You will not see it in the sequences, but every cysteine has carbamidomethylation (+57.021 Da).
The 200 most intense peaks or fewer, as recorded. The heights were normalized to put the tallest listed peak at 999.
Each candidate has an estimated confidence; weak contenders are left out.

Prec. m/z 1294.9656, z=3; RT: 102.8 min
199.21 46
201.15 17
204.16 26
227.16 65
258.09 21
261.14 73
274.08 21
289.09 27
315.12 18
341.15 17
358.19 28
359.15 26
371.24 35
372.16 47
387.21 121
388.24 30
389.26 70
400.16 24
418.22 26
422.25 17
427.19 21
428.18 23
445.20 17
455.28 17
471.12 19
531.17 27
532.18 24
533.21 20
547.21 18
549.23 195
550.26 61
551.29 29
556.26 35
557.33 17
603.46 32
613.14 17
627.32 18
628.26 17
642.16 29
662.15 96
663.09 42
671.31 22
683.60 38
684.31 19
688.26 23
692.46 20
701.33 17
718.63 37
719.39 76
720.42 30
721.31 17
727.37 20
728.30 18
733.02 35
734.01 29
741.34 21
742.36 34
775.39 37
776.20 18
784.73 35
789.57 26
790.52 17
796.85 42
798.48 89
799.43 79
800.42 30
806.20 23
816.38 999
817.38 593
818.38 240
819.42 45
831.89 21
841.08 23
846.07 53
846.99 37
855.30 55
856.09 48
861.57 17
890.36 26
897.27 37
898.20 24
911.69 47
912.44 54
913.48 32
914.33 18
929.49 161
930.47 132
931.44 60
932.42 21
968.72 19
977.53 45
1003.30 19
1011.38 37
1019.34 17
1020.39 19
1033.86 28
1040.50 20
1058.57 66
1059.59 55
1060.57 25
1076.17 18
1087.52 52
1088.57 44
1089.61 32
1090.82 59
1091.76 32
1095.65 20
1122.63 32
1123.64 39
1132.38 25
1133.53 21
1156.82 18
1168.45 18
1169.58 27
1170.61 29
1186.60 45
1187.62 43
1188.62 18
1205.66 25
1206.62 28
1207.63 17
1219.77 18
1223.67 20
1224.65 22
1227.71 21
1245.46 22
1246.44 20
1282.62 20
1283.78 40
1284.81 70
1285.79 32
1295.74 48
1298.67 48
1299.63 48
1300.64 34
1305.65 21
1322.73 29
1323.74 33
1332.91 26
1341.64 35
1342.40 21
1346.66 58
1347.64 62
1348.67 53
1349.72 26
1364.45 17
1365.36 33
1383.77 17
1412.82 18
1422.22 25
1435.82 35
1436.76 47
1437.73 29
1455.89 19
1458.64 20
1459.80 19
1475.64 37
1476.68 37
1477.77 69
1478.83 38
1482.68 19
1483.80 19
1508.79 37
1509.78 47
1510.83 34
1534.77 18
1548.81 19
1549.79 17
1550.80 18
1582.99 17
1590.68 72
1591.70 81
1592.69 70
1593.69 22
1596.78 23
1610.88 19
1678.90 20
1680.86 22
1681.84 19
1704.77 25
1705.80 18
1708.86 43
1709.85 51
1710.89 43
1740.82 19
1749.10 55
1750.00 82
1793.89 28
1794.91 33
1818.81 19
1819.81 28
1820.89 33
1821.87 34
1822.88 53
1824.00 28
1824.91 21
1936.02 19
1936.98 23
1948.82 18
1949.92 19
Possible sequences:
1. ILCPGGEGFR(cit)PNPITVILEDIDECQELPGLCQGGK [medium]
2. ILCPGGEGFRPN(deam)PITVILEDIDECQELPGLCQGGK [very low]
Protein: Fibrillin-1 (FBN1, P35555)
Protein positions: 1587-1621
Neutral mass: 3881.875 Da
Marked peaks, taking the likeliest candidate:
816.38: y8
817.38: y8 M+1
549.23: y5
929.49: y9
387.21: b3
662.15: y6
798.48: y8-H2O
1591.70: y14 M+1
719.39: y7
261.14: y3
1590.68: y14
389.26: y4
1058.57: y10
227.16: b2
550.26: y5 M+1
1346.66: y12
1059.59: y10 M+1
1822.88: b17
1087.52: y19++
1709.85: b16
372.16: y4-NH3
1509.78: b14
199.21: a2
1186.60: y11
1710.89: b16 M+1
663.09: y6 M+1
1476.68: y26++
1475.64: y13
371.24: y4-H2O
1510.83: b14 M+1
388.24: b3 M+1
720.42: y7 M+1
1824.00: b17 M+1
1169.58: y11-NH3
204.16: y2
1936.98: b18 M+1
727.37: b7
1282.62: b12-NH3
1936.02: b18

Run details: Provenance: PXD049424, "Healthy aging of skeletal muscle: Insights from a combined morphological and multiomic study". The sample was taken from Homo sapiens. Digestion: trypsin. Mass spectrometer Orbitrap Fusion Lumos, fragmentation HCD. The fragment scans are low resolution (about ±0.5 m/z).